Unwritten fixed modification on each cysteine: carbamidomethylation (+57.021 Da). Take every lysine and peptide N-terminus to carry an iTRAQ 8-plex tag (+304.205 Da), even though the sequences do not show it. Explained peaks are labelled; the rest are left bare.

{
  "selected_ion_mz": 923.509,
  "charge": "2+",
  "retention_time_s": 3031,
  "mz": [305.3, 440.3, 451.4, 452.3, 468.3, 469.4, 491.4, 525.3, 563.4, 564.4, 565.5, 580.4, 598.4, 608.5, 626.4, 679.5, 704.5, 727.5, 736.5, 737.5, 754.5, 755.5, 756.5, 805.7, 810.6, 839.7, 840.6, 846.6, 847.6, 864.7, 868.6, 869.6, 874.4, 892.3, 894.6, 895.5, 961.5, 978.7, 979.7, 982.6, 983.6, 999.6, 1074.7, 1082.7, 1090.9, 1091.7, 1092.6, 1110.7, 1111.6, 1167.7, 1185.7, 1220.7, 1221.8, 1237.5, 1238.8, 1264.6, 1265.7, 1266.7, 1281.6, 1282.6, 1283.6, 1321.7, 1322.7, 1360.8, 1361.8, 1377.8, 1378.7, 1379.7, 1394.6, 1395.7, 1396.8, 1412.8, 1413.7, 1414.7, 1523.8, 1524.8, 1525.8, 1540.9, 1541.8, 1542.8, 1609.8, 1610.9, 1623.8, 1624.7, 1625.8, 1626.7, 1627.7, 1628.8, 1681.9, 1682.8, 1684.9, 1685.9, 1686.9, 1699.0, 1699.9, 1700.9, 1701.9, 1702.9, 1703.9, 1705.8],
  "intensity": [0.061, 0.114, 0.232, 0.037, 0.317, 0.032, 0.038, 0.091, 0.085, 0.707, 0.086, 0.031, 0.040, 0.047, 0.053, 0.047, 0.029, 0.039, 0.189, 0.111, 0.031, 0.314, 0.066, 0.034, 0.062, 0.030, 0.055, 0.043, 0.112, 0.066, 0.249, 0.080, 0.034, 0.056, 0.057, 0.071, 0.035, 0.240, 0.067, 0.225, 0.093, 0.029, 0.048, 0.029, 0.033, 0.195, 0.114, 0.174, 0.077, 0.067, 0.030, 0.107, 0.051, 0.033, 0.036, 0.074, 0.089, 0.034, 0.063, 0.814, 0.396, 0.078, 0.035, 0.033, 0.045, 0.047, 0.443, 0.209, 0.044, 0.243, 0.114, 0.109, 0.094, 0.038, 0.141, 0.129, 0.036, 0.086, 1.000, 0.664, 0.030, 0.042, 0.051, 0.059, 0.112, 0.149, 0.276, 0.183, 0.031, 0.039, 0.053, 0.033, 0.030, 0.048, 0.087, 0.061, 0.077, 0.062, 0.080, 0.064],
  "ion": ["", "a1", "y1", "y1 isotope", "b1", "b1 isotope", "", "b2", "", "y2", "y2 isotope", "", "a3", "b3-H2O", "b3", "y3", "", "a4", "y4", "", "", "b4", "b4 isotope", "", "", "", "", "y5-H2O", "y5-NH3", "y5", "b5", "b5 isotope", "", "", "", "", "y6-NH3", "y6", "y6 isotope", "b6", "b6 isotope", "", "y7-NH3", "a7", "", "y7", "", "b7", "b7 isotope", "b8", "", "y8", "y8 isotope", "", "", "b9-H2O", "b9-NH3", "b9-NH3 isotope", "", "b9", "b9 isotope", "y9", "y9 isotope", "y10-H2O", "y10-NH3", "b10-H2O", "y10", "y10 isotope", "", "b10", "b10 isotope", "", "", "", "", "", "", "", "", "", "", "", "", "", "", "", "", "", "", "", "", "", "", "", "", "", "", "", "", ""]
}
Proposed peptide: YGTELNQGDLK - secure, 99%
PTMs: only the fixed ones
Calculated mass: 1845.0094 Da
Share of listed intensity explained: 58%
Measured neutral mass: 1845.003 Da
Order taken from the database: none

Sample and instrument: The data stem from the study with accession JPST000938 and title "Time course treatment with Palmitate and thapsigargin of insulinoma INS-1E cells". Organism of origin: Rattus rattus. Sample details: material: INS-1E insulinoma cells; strain: INS-1E. Digestion: trypsin. Precursors were fragmented using CID; instrument: LTQ Orbitrap Velos. Fragment tolerance: 0.5 m/z.